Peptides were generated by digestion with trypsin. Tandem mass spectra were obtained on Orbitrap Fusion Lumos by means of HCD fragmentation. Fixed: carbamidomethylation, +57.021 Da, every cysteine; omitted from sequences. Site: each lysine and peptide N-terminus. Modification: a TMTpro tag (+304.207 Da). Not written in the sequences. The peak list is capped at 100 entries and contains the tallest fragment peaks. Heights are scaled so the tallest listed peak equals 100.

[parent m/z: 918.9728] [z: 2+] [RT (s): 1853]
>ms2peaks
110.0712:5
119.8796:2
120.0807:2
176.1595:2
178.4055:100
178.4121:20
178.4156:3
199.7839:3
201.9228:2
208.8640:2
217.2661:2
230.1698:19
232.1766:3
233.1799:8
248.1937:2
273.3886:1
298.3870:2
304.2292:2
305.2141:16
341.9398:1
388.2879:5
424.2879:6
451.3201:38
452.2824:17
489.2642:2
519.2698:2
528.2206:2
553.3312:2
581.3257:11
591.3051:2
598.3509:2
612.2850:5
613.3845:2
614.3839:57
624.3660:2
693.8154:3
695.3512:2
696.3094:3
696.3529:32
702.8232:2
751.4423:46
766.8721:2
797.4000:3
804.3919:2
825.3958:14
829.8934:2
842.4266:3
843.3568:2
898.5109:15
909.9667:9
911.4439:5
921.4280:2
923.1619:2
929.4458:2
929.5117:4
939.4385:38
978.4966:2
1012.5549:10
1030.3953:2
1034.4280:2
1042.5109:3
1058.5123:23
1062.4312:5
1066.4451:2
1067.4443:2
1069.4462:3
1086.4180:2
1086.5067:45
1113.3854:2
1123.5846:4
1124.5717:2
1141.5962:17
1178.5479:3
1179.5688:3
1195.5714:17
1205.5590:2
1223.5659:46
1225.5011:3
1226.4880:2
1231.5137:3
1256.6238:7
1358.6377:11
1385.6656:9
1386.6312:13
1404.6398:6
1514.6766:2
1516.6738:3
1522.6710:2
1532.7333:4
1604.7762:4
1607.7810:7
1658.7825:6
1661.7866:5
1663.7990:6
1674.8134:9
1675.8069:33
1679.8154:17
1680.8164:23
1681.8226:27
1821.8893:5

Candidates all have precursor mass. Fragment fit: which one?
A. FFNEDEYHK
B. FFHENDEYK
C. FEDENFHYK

Candidate C: FEDENFHYK.

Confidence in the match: 99%
Labelled peaks: 614.38 = y2, 751.44 = y3, 1223.57 = b7, 1086.51 = b6, 939.44 = b5, 451.32 = y1, 696.35 = b3, 1058.51 = a6, 1195.57 = a7, 452.28 = b1, 1141.60 = y6, 305.21 = whole tag, 898.51 = y4, 825.40 = b4, 1386.63 = b8, 581.33 = b2, 1358.64 = a8, 1012.55 = y5, 909.97 = p-H2O++, 1385.67 = y8, 1256.62 = y7, 424.29 = a1, 911.44 = a5, 110.07 = immonium H, 612.29 = b7++, 1123.58 = y6-H2O, 797.40 = a4, 693.82 = b8++, 1124.57 = y6-NH3, 1205.56 = b7-H2O, 921.43 = b5-H2O, 553.33 = a2, 528.22 = int(ENFH), 120.08 = immonium F